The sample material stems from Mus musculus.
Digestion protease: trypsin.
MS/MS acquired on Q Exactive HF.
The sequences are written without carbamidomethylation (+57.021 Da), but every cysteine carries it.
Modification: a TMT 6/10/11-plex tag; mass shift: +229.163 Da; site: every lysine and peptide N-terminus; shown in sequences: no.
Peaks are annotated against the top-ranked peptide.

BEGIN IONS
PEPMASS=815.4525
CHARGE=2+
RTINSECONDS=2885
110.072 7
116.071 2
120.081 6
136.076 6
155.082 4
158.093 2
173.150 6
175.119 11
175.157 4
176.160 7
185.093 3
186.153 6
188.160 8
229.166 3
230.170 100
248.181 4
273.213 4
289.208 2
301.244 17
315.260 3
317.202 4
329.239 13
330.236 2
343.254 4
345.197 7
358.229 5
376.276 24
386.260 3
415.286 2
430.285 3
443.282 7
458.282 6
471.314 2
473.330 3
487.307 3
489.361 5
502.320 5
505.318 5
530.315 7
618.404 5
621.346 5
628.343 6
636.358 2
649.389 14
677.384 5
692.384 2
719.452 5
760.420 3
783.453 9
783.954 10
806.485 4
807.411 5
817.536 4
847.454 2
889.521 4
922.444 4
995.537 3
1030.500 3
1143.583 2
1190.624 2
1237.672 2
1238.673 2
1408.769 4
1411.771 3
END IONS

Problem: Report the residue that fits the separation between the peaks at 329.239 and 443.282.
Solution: Gap of 114.043 observed, consistent with residue mass 114.043 for asparagine (N).

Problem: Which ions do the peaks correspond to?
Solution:
376.28: y1
505.32: y2
618.40: y3
719.45: y4
806.49: y5
329.24: b1
443.28: b2
530.32: b3
677.38: b4
487.31: y2-18
889.52: y6-64
1237.67: y9-64
760.42: b5-64
847.45: b6-64
1190.62: b9-64
301.24: a1
415.29: a2
502.32: a3
649.39: a4
783.45: p-64^2+
120.08: F immonium
230.17: intact tag
783.95: p-64^2+ isotope
1238.67: y9-64 isotope

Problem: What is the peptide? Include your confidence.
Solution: VNSFM[+15.9949]STLEK
Confidence: secure

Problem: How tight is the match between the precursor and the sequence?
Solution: The theoretical m/z is 815.4497, which gives an error of +3.4 ppm.